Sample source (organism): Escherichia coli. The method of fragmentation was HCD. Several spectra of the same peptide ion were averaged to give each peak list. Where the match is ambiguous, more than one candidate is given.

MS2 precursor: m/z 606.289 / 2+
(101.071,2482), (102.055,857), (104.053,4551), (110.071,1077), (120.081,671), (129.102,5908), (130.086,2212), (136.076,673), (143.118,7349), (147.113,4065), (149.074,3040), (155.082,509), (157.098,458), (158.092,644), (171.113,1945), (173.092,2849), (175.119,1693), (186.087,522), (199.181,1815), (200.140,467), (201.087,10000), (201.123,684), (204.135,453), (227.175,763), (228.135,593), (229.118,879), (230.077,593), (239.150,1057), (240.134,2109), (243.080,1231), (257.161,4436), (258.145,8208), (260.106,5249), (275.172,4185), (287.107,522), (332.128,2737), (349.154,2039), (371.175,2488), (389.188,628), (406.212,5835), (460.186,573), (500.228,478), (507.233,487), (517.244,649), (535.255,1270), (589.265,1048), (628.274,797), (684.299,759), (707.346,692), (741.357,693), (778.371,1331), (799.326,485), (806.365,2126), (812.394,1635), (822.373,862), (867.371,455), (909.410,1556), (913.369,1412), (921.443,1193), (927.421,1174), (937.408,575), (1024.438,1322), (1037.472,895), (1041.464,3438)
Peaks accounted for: 147.11 (y1 +K) | 275.17 (y2 +Q) | 406.21 (y3 +M) | 535.26 (y4 +E) | 927.42 (y8) | 1041.46 (y9 +N) | 171.11 (b2 +AV) | 806.37 (b8) | 937.41 (b9 +M) | 129.10 (y1-H2O) | 130.09 (y1-NH3) | 258.15 (y2-NH3) | 389.19 (y3-NH3) | 517.24 (y4-H2O) | 909.41 (y8-H2O) | 1024.44 (y9-NH3) | 589.27 (b6-NH3) | 143.12 (a2) | 257.16 (a3) | 778.37 (a8) | 173.09 (internal-AE-CO) | 201.09 (internal-AE) | 260.11 (internal-MQ) | 332.13 (internal-AEM) | 460.19 (internal-AEMQ) | 101.07 (Q immonium) | 102.06 (E immonium) | 104.05 (M immonium)
Best match: AVNDAIAEMQK + a sodium ion in place of a proton (+21.982 Da) (site open) - very strong, 99%
Protein: L-cystine-binding protein TcyJ (tcyJ, P0AEM9)
Residues: 238-248